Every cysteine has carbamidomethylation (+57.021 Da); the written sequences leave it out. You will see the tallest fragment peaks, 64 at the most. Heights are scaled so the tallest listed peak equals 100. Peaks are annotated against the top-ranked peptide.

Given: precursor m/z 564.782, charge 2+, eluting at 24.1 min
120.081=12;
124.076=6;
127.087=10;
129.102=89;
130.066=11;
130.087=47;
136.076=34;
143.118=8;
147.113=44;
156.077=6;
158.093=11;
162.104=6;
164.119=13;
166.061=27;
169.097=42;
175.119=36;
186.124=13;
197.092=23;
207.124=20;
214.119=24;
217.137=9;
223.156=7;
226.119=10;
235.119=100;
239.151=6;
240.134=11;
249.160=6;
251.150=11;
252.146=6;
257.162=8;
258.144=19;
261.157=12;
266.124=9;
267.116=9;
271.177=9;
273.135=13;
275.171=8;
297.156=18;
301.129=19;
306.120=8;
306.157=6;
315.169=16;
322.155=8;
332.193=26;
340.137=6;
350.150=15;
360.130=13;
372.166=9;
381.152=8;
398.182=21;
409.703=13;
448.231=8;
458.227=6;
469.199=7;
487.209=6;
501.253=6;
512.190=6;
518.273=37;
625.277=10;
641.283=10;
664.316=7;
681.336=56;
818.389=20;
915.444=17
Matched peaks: y1 +K 147.113 | y2 +Q 275.171 | y3 +G 332.193 | y4 +W 518.273 | y5 +Y 681.336 | y6 +H 818.389 | y6^2 409.703 | y7 +P 915.444 | y7^2 458.227 | b2 +VN 214.119 | b4 +PH 448.231 | y1-18 129.102 | y1-17 130.087 | y2-18 257.162 | y2-17 258.144 | y3-17 315.169 | b2-17 197.092 | a2 186.124 | internal WGQ 372.166 | internal PHY 398.182 | internal HYW 487.209 | internal PHYWG 641.283 | imm Y 136.076
Top candidate: VNPHYWGQK (prob. 99%)
Formula: C53H73N15O13
Theoretical neutral mass: 1127.5512 Da
Share of listed intensity explained: 50%
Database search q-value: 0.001
Taxon: Proteus mirabilis
Precursor neutral mass: 1127.549 Da
Order not shown by the fragments: V1-N2

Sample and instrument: Species in the dataset: Candida albicans and Proteus mirabilis HI4320. Enzyme used for proteolysis: trypsin. Run on Q Exactive HF.